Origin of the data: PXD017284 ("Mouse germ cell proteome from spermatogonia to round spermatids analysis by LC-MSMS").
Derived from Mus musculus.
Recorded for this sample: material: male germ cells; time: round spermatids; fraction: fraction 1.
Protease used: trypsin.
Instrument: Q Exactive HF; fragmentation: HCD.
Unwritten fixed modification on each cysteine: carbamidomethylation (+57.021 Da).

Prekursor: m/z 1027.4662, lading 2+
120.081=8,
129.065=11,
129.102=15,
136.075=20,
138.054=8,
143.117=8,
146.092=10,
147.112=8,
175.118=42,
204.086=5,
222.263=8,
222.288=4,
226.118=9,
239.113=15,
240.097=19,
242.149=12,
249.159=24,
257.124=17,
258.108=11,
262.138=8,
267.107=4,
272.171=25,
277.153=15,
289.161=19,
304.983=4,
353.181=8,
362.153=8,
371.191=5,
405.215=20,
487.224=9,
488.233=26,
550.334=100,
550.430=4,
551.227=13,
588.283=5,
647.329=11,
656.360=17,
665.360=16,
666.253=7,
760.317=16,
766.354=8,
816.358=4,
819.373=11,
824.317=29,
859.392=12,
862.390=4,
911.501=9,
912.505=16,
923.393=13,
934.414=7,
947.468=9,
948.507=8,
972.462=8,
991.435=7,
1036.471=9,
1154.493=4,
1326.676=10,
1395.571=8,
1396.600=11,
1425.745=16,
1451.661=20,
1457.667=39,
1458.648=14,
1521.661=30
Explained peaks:
y1	175.118
y2	289.161
y4	551.227
y5	666.253
y7	824.317
y8	923.393
y9	1036.471
y13	1521.661
b2	277.153
b3	405.215
y4-CH4SO	487.224
y7-CH4SO	760.317
y8-CH4SO	859.392
y13-CH4SO	1457.667
y14-H2O²⁺	816.358
a2	249.159
Y immonium	136.075
Candidate: YLQQPDCLLVGTN[Deamidated]M[Oxidation]DNR, probability 98%
Modified residues: deamidation on N13 and oxidation on M14
Elemental formula: C85H136N24O31S2
Theoretical neutral mass: 2052.9245 Da
Precursor error: -3.2 ppm
Bonds covered: 10 of 16
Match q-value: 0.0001
From protein: Glycerol-3-phosphate phosphatase (Pgp, Q8CHP8)
Position in protein: 187-203
Species: Mus musculus
Precursor neutral mass: 2052.918 Da
Order taken from the database: Y1-L2, P5-L8, G11-T12, M14-D15